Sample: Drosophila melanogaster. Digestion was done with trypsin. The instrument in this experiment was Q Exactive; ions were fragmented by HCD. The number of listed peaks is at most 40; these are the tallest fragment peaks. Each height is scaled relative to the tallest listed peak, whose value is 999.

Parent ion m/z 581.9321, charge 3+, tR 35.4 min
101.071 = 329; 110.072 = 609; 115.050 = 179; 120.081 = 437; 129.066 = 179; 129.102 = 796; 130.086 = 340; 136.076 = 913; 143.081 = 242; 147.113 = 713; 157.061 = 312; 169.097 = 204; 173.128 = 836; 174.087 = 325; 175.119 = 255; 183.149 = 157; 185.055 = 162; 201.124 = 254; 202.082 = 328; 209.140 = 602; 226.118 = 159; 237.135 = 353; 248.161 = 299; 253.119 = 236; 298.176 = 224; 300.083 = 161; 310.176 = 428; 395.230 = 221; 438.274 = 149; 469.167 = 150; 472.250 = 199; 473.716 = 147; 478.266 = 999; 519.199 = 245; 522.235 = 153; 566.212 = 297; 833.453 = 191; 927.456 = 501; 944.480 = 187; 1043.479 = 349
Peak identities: 147.113 = y1, 310.176 = y2, 478.266 = y4, 473.716 = y8^2, 1043.479 = y9, 202.082 = b2, 129.102 = y1-H2O, 130.086 = y1-NH3, 185.055 = b2-NH3, 300.083 = b3-NH3, 174.087 = a2, 169.097 = internal PA, 173.128 = internal LS-CO, 201.124 = internal LS, 298.176 = internal SPL, 395.230 = internal PLSP, 469.167 = internal HTDD, 110.072 = immonium H, 136.076 = immonium Y
Top hit: NSDSPLSPHTDDPAYK (0.90)
Modifications: none | Calculated monoisotopic mass: 1742.7748 Da | Explained intensity: 59% | Cleavages seen: 6 of 15 | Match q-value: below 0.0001 | Order taken from the database: N1-S2, D3-S7, H9-D12, P13-A14